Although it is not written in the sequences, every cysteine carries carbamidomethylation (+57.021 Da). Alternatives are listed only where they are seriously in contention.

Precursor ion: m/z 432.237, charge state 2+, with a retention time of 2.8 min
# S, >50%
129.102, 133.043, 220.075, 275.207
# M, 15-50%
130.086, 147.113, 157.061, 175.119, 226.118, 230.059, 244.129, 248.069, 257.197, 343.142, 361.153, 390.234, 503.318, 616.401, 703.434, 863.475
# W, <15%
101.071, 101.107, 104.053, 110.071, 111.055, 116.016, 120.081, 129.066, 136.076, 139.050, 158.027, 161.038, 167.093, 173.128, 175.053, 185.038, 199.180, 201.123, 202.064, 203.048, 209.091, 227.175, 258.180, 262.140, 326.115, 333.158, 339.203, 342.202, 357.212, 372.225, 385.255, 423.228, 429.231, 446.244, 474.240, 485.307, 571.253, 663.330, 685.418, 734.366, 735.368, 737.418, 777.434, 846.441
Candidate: CSLIDKK
Assignment confidence: 99%
Theoretical neutral mass: 862.4582 Da | Matched intensity: 75% | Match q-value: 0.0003
Peak labels: y(1) 147.113, y(2) 275.207, y(3) 390.234, y(4) 503.318, y(5) 616.401, y(6) 703.434, b(2) 248.069, b(3) 361.153, b(4) 474.240, y(1)-H2O 129.102, y(1)-NH3 130.086, y(2)-H2O 257.197, y(2)-NH3 258.180, y(3)-H2O 372.225, y(4)-H2O 485.307, y(6)-H2O 685.418, b(2)-H2O 230.059, b(3)-H2O 343.142, b(5)-H2O 571.253, a(1) 133.043, a(2) 220.075, a(3) 333.158, a(4) 446.244, p-H2O++ 423.228, internal SL-CO 173.128, internal LI-CO 199.180, internal SL 201.123, internal LI 227.175, internal DK 244.129, internal LID 342.202, internal IDK 357.212, internal SLID 429.231, imm K 101.107

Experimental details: Proteins were subjected to digestion with trypsin. For these measurements the instrument was Orbitrap Fusion Lumos.